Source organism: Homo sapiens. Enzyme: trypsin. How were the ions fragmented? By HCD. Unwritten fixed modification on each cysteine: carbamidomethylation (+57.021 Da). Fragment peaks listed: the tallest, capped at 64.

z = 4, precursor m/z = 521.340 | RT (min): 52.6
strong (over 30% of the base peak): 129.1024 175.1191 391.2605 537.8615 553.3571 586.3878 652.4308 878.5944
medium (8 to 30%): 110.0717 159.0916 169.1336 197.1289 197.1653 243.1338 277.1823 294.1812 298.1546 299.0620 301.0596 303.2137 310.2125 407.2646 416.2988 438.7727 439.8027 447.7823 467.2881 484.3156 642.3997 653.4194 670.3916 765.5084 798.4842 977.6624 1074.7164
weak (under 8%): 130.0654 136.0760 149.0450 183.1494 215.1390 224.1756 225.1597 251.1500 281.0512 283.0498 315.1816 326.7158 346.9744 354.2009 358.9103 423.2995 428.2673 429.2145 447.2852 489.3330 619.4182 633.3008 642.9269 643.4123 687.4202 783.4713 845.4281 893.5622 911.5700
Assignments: 110.0717 (immonium H); 159.0916 (immonium W); 169.1336 (internal PV-CO); 175.1191 (y1); 197.1289 (internal PV); 215.1390 (internal IE-CO); 224.1756 (b2-H2O); 225.1597 (b2-NH3); 243.1338 (internal IE); 251.1500 (internal HL); 277.1823 (y4++); 294.1812 (internal PPV); 303.2137 (y2); 310.2125 (internal PVL); 315.1816 (internal WK); 326.7158 (y5++); 354.2009 (b3-NH3); 358.9103 (y9+++); 391.2605 (y10+++); 407.2646 (internal LPPV); 416.2988 (y3); 423.2995 (internal PVLL); 428.2673 (internal IWK); 429.2145 (internal EIW); 439.8027 (y7++); 447.2852 (b7-H2O++); 467.2881 (b4-NH3); 484.3156 (b4); 489.3330 (y8++); 537.8615 (y9++); 553.3571 (y4); 586.3878 (y10++); 619.4182 (internal PPVLLV); 642.3997 (a5); 642.9269 (y11++); 652.4308 (y5); 670.3916 (b5); 765.5084 (y6); 798.4842 (b6); 878.5944 (y7); 893.5622 (b7-H2O); 911.5700 (b7); 977.6624 (y8); 1074.7164 (y9)
Interpretation: KIEIWKLPPVLLVHLKR
Reliability: near certain, 99%
Elemental formula: C102H172N26O20
Bond coverage: 13 of 16
From protein: Ubiquitin carboxyl-terminal hydrolase 8 (USP8, P40818)
Species: Homo sapiens